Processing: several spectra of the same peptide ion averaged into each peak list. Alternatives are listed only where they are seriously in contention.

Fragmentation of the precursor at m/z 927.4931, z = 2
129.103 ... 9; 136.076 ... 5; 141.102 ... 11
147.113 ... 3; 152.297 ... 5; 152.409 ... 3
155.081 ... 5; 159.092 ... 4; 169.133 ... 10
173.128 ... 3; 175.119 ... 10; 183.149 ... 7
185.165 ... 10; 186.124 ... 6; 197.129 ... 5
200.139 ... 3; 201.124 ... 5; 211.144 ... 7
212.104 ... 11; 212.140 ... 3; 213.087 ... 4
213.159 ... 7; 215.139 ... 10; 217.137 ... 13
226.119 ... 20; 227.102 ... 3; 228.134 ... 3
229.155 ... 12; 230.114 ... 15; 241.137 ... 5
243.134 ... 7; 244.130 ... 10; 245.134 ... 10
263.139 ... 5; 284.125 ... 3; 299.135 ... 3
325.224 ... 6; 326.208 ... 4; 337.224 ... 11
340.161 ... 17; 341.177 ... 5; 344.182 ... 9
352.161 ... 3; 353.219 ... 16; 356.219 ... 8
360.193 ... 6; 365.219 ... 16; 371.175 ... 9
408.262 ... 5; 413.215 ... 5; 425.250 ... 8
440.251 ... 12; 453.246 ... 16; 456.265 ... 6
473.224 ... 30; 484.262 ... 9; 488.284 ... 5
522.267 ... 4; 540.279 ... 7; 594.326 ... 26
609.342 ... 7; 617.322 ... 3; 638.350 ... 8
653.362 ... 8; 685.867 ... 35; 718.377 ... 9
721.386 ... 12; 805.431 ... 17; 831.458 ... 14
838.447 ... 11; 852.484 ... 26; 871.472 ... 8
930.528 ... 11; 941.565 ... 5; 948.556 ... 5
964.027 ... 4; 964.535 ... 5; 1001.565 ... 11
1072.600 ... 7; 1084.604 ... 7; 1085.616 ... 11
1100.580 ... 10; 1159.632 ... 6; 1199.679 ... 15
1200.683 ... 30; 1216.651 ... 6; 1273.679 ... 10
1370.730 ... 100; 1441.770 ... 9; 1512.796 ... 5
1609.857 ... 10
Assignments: 175.119 y1, 212.104 internal PGG, 217.137 a2, 226.119 internal APG, 230.114 internal SAA, 245.134 b2, 299.135 internal PGGS, 344.182 internal ITE, 371.175 internal MPAA, 456.265 a5, 484.262 b5, 488.284 y4, 617.322 y5, 685.867 y14 2+, 718.377 y6, 721.386 y15 2+, 805.431 y17 2+, 831.458 y7, 930.528 y8, 1001.565 y9, 1072.600 y10, 1159.632 y11, 1216.651 y12, 1273.679 y13, 1370.730 y14, 1441.770 y15, 1512.796 y16, 1609.857 y17
Possible peptides: {"IMPAAPGGSAAVITEALER": "very strong, 99%"}
Molecular formula: C80H136N22O26S | Explained intensity: 42% | Backbone bonds with an ion: 15 of 18 | Order not shown by the fragments: I1-M2, A16-E18

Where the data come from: The sample derives from Escherichia coli. Method used for fragmentation: HCD.